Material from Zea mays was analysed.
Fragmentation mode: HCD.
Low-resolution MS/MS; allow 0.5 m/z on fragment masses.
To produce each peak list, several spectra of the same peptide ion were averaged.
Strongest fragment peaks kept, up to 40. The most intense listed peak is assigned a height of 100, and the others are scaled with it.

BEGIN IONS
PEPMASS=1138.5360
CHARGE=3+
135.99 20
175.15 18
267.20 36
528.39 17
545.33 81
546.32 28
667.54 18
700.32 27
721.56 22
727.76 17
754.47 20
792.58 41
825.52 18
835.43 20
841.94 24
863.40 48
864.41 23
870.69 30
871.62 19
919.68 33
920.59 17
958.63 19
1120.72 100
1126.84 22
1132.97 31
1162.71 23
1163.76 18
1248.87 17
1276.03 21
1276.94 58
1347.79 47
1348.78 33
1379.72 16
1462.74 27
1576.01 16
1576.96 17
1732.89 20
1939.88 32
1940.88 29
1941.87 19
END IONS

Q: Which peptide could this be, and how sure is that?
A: HEDGNFYPGTGAAHEVGVLDGQGFSVNIPWSR, probability 0.99

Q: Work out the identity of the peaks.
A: 135.99 imm. Y, 175.15 y1, 267.20 b2, 528.39 y4-NH3, 545.33 y4, 546.32 y4 iso1, 700.32 b6, 727.76 b14^2, 754.47 y6-H2O, 792.58 b15^2, 835.43 a7, 841.94 b16^2, 863.40 b7, 864.41 b7 iso1, 870.69 b17^2, 919.68 b27^3 or b18^2, 958.63 y8, 1126.84 b22^2, 1132.97 precursor-H2O^3, 1162.71 y10, 1163.76 y10 iso1, 1276.03 y25^2, 1347.79 y12, 1348.78 y12 iso1, 1462.74 y13

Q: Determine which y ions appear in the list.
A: y1, y4, y8, y10, y12, y13 and y25.

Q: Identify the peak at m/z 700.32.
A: m/z 700.32: b6, the first 6 residues (HEDGNF), charge 1+.

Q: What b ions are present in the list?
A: b2, b6, b7, b14, b15, b16, b17 and b22.